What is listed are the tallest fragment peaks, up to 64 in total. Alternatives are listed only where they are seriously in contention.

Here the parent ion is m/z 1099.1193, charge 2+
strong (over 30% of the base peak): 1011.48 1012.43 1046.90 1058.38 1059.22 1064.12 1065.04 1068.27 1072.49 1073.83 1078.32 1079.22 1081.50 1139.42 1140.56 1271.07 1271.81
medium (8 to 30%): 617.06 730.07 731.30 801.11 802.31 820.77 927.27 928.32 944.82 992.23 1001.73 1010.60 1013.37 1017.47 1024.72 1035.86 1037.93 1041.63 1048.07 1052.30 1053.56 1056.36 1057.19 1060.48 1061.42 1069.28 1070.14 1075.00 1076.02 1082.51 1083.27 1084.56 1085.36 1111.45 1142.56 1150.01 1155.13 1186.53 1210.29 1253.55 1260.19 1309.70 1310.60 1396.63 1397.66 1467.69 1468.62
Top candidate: [+57.0215]-MISDLIASGIQPLQNLSVLK
Match confidence: 35%
Neutral mass: 2196.224 Da
Ion assignments:
1011.48  y9
1058.38  b10
1012.43  y9 M+1
1139.42  y10
1059.22  b10 M+1
1140.56  y10 M+1
927.27  b9-H2O
730.07  b6
1309.70  y12
801.11  b7 or y7
1468.62  y14 M+1
1467.69  y14
1310.60  y12 M+1
617.06  b5
1396.63  b13 or y13
1186.53  b11

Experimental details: Experimental condition: material: liver. Protease: trypsin. Fragmentation by CID. Low-resolution MS/MS; allow 0.5 m/z on fragment masses.